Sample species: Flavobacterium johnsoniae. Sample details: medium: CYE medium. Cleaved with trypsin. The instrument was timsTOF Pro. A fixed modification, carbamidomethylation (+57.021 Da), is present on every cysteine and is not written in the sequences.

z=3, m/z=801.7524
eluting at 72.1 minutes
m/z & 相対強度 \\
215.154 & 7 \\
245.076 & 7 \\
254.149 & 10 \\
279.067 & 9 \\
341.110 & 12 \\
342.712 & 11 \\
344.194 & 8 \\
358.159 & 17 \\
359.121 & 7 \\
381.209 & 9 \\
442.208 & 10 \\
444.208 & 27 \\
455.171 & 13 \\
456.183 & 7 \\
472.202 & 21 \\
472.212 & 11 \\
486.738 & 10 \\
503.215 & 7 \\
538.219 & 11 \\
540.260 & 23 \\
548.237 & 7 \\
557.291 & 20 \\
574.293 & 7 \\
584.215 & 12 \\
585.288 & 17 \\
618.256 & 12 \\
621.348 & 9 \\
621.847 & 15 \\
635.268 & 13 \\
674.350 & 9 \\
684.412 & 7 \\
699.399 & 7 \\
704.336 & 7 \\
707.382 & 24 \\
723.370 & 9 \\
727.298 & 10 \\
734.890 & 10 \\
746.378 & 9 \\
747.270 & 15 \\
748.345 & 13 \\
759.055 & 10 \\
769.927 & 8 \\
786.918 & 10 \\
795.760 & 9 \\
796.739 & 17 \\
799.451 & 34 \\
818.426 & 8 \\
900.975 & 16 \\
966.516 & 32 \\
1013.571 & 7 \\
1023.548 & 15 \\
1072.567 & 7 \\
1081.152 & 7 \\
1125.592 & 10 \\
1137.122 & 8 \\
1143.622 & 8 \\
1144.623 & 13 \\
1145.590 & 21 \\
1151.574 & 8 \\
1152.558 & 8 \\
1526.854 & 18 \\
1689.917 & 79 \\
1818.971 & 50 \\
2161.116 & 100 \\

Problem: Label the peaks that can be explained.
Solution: 684.412 = y6; 342.712 = y6²⁺; 799.451 = y7; 1013.571 = y9; 621.348 = y11²⁺; 707.382 = y13²⁺; 1526.854 = y14; 1689.917 = y15; 1818.971 = y16; 966.516 = y17²⁺; 1023.548 = y18²⁺; 2161.116 = y19; 1145.590 = y20²⁺; 358.159 = b3; 472.202 = b4; 585.288 = b5; 1125.592 = y10-NH3; 900.975 = y16-H2O²⁺; 1072.567 = y19-NH3²⁺; 455.171 = b4-NH3; 444.208 = a4; 557.291 = a5; 795.760 = precursor-H2O³⁺; 245.076 = int ED; 341.110 = int EDN-H2O; 359.121 = int EDN

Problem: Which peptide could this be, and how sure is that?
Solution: IEDNLEYIATVETIDNGKPIR
Probability correct: 99%
Alternatives: none found